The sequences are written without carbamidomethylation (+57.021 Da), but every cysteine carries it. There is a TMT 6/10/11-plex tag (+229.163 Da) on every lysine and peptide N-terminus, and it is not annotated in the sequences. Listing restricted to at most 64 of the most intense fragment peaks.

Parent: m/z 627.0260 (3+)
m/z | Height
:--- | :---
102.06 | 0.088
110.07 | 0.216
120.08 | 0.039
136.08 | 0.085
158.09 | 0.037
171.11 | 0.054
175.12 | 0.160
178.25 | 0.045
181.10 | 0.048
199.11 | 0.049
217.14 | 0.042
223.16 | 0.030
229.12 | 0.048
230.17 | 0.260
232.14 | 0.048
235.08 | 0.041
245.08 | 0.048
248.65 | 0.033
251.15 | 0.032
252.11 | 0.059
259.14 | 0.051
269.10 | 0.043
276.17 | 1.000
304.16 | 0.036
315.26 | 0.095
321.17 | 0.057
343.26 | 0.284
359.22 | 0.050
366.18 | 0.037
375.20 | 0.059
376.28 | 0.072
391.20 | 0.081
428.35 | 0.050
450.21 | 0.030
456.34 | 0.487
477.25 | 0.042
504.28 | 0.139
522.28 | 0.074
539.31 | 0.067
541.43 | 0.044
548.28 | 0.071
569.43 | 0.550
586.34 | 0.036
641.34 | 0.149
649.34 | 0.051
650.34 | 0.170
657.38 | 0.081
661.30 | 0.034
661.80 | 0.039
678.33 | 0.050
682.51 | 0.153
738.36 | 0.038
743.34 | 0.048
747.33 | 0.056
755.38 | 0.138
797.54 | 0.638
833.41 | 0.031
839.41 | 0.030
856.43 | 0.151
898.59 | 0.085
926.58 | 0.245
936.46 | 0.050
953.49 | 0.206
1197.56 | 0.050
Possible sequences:
  LLLLDEPTNHLDTR, high, 99%
Modifications: only the fixed ones
Calculated monoisotopic mass: 1878.0414 Da
Error: +7.9 ppm
Share of listed intensity explained: 82%
Species: Desulfitobacterium hafniense
Cleavage: one end was not made by the enzyme
Assigned peaks: [(102.06, "immonium E"), (110.07, "immonium H"), (158.09, "y1-NH3"), (171.11, "internal PT-CO"), (175.12, "y1"), (181.10, "internal PT-H2O"), (199.11, "internal PT"), (223.16, "internal HL-CO"), (229.12, "internal LD"), (230.17, "tag ion"), (245.08, "internal DE"), (251.15, "internal HL"), (252.11, "internal NH"), (259.14, "y2-NH3"), (276.17, "y2"), (315.26, "a1"), (321.17, "y5^2"), (343.26, "b1"), (366.18, "internal HLD"), (391.20, "y3"), (428.35, "a2"), (450.21, "internal PTNH"), (456.34, "b2"), (477.25, "y8^2"), (504.28, "y4"), (541.43, "a3"), (569.43, "b3"), (641.34, "y5"), (678.33, "internal PTNHLD"), (682.51, "b4"), (738.36, "y6-NH3"), (755.38, "y6"), (797.54, "b5"), (839.41, "y7-NH3"), (856.43, "y7"), (898.59, "a6"), (926.58, "b6"), (936.46, "y8-NH3"), (953.49, "y8"), (1197.56, "y10")]

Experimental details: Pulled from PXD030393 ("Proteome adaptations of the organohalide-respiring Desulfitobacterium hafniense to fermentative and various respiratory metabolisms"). The sample analysed here came from Desulfitobacterium hafniense DCB-2. Experimental condition: strain: DCB-2; material: cells; extract: OFF-Gel peptide fraction; fraction: 02. Enzymatic digestion was performed using trypsin. The instrument in this experiment was Orbitrap Fusion Lumos; ions were fragmented by HCD.